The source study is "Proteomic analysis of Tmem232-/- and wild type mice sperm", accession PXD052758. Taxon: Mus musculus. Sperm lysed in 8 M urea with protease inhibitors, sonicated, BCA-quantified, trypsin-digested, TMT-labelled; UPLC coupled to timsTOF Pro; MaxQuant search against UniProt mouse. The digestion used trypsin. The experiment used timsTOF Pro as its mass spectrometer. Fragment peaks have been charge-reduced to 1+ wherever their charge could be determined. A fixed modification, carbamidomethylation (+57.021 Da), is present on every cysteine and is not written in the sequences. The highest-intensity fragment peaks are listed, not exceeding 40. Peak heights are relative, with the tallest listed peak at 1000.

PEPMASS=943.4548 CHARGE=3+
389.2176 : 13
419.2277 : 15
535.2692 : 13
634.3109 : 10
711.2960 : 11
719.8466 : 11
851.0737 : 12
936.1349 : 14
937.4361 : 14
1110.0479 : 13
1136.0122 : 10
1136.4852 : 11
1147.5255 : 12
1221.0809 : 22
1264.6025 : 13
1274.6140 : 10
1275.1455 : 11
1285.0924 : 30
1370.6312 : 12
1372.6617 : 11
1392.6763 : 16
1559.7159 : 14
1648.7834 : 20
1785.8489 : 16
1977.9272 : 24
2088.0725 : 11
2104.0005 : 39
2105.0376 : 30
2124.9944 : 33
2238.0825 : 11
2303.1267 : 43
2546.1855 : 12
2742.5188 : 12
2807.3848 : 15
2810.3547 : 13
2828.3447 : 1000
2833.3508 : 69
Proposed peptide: FIQDSIFGLCPHMTEDNKDLIQGK plus a sodium ion in place of a proton (+21.982 Da), site not determined (0.40); or something unlisted (0.60)
Measured neutral mass: 2827.343 Da
Marked peaks: {"b3": 389.2176, "b19 2+": 1136.0122, "y17": 1977.9272, "y18": 2124.9944, "y19": 2238.0825, "parent": 2828.3447}